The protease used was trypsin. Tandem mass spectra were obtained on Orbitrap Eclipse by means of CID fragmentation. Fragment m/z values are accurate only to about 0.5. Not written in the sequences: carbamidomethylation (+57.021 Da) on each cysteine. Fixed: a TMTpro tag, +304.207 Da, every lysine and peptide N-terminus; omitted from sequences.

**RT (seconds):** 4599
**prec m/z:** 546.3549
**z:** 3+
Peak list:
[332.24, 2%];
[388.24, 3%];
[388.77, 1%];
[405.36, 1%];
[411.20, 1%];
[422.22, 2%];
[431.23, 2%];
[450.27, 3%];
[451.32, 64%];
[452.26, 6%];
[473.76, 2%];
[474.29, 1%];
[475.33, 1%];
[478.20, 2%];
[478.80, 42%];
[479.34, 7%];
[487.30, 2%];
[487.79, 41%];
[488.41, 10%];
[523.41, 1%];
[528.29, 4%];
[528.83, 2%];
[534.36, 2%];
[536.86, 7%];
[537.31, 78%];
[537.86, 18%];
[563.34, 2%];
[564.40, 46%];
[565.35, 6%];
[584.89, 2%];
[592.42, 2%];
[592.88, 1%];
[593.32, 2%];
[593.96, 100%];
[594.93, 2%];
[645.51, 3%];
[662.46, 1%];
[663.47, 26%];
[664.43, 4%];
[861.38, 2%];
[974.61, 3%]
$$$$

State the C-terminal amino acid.
Lysine, K.

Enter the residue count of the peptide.
10 amino acid residues.

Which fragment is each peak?
451.32 (y1 +K), 564.40 (y2 +L), 663.47 (y3 +V), 861.38 (b6), 537.31 (b8++ +IV), 593.96 (b9++ +L), 422.22 (b6-H2O++), 528.29 (b8-H2O++), 478.80 (b7-H2O++ or y6-H2O++), 487.79 (y6++ or b7++), 452.26 (y1 M+1), 565.35 (y2 M+1), 664.43 (y3 M+1)

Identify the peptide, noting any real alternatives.
1. SSIAPTIVLK (99%)